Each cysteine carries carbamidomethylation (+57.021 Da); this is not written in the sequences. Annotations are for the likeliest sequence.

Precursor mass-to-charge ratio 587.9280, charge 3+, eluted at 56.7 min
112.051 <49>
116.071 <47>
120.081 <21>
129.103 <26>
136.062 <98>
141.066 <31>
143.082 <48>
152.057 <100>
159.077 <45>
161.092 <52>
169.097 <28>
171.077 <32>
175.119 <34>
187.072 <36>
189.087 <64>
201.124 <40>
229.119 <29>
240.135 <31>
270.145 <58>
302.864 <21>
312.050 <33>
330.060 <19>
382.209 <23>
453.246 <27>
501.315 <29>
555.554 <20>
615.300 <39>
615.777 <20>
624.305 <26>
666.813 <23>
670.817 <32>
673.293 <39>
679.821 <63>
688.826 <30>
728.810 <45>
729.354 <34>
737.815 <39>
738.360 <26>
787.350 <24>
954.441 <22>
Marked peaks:
120.08 Imm-F
161.09 a(2)
171.08 b(2)-H2O
175.12 y(1)
189.09 b(2)
270.15 b(3)-H2O
501.32 y(4)
615.78 y(10)++
624.31 y(11)-H3PO4++
673.29 y(11)++
688.83 y(12)-H3PO4++
728.81 y(12)-H2O++
737.82 y(12)++
738.36 y(13)-H3PO4++
787.35 y(13)++
954.44 y(8)
Top hit: STVEDFEANTS(ph)PTKR
Probability: 85%
Alternatives: STVEDFEANT(ph)SPTKR 10%
The doubt is over which residue is modified.
Mods: phosphorylation on S11
Formula: C70H113N20O31P
Precursor mass error: +0.2 ppm
Matched intensity: 37%
Cleavages seen: 7 of 14
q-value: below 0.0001
Protein: Protein FAM171B (FAM171B, Q6P995)
Location: 784-798

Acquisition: Organism: Homo sapiens. The sample: material: brain tissue, entorhinal cortex; clinical group: Alzheimer's disease (Braak stage III-IV); extract: Fe(III)-IMAC phosphopeptide enrichment. Protease for the digest: trypsin. MS instrument: Q Exactive HF | fragmentation: HCD.